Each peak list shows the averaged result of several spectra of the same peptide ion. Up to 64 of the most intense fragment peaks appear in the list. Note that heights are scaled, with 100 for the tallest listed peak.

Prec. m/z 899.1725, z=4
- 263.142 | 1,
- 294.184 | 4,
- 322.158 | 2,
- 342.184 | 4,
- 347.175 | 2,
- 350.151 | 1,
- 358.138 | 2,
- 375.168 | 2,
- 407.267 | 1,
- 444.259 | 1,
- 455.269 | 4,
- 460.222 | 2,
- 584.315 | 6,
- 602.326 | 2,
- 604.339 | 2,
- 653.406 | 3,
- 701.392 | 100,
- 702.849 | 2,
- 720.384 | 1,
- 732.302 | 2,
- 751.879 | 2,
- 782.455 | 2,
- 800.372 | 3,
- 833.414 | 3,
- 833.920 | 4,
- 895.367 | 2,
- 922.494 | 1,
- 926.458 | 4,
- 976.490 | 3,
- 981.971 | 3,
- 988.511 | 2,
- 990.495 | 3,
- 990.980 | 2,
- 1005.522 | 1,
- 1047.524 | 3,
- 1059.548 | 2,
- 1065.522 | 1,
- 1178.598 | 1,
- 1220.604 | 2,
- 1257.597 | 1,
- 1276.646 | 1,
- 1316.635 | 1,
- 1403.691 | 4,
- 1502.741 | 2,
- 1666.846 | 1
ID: AAMTNQDYPTFNFLQWYVSEQHEEEKLFK
P(correct): 90%
Alternatives: none
Modifications: none
Chemical formula: C165H233N39O50S
Share of listed intensity explained: 22%
Species: Escherichia coli
Identified fragments: 1403.691 = y(11); 926.458 = y(14)++; 833.920 = y(13)++ 13C; 294.184 = y(2); 981.971 = y(15)-NH3++; 833.414 = y(13)++; 990.495 = y(15)++; 895.367 = b(8); 751.879 = y(12)++; 1059.548 = y(8); 990.980 = y(15)++ 13C; 1502.741 = y(12); 375.168 = b(4); 732.302 = b(7); 347.175 = a(4); 407.267 = y(3); 1316.635 = y(10); 922.494 = y(7)

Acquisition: The material is from Escherichia coli. Precursors were fragmented using HCD.